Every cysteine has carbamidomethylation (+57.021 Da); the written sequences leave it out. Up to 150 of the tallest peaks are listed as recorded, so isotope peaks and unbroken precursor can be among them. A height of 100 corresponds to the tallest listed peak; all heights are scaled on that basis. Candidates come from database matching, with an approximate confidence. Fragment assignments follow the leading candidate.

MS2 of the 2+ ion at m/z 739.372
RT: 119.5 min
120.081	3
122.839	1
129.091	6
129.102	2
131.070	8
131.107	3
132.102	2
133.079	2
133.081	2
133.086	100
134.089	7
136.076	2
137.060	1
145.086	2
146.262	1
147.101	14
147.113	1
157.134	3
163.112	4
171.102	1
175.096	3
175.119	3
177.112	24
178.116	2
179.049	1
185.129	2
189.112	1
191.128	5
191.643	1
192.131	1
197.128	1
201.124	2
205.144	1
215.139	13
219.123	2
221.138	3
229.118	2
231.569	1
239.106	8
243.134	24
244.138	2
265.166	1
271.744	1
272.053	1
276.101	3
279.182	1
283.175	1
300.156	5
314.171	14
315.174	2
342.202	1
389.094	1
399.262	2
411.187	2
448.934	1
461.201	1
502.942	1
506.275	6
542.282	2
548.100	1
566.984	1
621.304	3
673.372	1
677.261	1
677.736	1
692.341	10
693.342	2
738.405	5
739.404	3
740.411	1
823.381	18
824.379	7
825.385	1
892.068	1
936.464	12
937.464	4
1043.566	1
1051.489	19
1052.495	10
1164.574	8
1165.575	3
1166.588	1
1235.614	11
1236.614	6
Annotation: 175.119: y1, 506.275: y4, 621.304: y5, 692.341: y6, 823.381: y7, 936.464: y8, 1051.489: y9, 1164.574: y10, 1235.614: y11, 243.134: b2, 314.171: b3, 542.282: b5, 215.139: a2, 300.156: ALD internal, 342.202: LDI internal, 244.138: b2 isotope, 315.174: b3 isotope, 693.342: y6 isotope, 824.379: y7 isotope, 825.385: y7 2nd isotope, 937.464: y8 isotope, 1052.495: y9 isotope, 1165.575: y10 isotope, 1166.588: y10 2nd isotope, 1236.614: y11 isotope
Assignment: LEALDIMADMLSR (confidence 99%)
Theoretical neutral mass: 1476.7316 Da | Share of listed intensity explained: 42% | Cleavages seen: 9 of 12 | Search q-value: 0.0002 | Source protein: Cullin-associated NEDD8-dissociated protein 1 (CAND1, Q86VP6) | Protein's organism: Homo sapiens

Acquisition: The biological source of the sample is Homo sapiens. Experimental condition: strain: SMS-CTR; material: rhabdomyosarcoma cell line; genotype: HRAS Q61K mutant; extract: multiplexed kinase inhibitor bead enrichment. The proteins underwent trypsin digestion. The instrument in this experiment was Q Exactive HF; ions were fragmented by HCD.